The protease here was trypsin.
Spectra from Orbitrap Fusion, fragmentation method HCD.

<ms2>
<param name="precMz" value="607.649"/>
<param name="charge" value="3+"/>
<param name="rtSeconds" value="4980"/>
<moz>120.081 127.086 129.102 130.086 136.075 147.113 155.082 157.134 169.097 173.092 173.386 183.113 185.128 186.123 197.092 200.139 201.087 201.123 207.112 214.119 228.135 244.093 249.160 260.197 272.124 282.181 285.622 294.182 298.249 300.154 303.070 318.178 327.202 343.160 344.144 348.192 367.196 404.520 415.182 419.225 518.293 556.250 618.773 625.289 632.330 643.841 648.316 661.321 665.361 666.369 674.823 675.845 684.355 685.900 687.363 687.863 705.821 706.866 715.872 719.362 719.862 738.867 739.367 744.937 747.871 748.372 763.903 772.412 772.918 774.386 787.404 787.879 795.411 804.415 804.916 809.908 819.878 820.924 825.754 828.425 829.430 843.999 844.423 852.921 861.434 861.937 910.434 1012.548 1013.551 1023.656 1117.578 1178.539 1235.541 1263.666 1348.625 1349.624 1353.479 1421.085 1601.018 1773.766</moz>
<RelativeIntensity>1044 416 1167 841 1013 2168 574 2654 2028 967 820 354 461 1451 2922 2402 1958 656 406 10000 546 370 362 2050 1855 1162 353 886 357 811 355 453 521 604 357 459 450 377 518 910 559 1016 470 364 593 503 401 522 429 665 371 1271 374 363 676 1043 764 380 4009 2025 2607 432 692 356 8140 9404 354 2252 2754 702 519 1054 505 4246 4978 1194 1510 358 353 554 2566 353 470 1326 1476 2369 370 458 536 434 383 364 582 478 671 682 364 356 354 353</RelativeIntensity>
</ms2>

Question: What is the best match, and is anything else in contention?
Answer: VNIGSSFENRPM[Oxidation]NVLK
Confidence: secure

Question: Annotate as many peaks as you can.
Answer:
120.081	imm(F)
129.102	y1-H2O
130.086	y1-NH3
147.113	y1
186.123	a2
197.092	b2-NH3
214.119	b2
260.197	y2
327.202	b3
367.196	b4-NH3
632.330	y10 2+
674.823	b12 2+
675.845	y11 2+
687.363	y12-CH4SO 2+
687.863	y12-CH4SO 2+ isotope
715.872	y13-CH4SO 2+
719.362	y12 2+
719.862	y12 2+ isotope
738.867	y13-H2O 2+
739.367	y13-H2O 2+ isotope
747.871	y13 2+
748.372	y13 2+ isotope
772.412	y14-CH4SO 2+
772.918	y14-CH4SO 2+ isotope
795.411	y14-H2O 2+
804.415	y14 2+
804.916	y14 2+ isotope
852.921	y15-NH3 2+
861.434	y15 2+
861.937	y15 2+ isotope
1348.625	b12
1349.624	b12 isotope